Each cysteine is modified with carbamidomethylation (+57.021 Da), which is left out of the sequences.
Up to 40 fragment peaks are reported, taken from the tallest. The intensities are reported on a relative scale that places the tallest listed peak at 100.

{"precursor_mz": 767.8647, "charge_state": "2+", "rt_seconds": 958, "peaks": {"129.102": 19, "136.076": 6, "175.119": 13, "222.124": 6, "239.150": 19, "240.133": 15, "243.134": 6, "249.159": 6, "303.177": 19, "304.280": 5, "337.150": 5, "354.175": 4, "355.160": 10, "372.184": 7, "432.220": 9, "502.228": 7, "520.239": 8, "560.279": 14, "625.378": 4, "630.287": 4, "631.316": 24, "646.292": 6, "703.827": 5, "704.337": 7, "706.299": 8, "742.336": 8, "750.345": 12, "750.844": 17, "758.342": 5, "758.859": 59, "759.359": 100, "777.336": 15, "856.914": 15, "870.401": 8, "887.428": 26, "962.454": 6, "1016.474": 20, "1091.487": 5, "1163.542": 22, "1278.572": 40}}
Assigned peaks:
mz,ion
175.119,y1 +R
303.177,y2 +Q
432.220,y3 +E
560.279,y4 +Q
631.316,y5 +A
887.428,y7 +QQ
1016.474,y8 +E
1163.542,y9 +F
1278.572,y10 +D
703.827,y11++ +K
372.184,b3 +QKD
870.401,y7-NH3
239.150,b2-H2O
240.133,b2-NH3
354.175,b3-H2O
355.160,b3-NH3
502.228,b4-NH3
630.287,b5-H2O
758.342,b6-H2O
758.859,precursor-H2O++
520.239,int KDFE
759.359,precursor-H2O++ 13C
Ranked matches:
  QKDFEQQAQEQR 0.99
Formula: C63H99N21O24; Calculated monoisotopic mass: 1533.7172 Da; Error: -1.5 ppm; Intensity explained: 74%; Backbone bonds with an ion: 10 of 11; Organism: Toxoplasma gondii; Order taken from the database: none

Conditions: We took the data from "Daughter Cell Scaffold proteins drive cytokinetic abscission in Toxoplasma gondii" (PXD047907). organism=Toxoplasma gondii GT1. Recorded for this sample: material: tachyzoites. Protease: trypsin. Analysis was carried out on Q Exactive.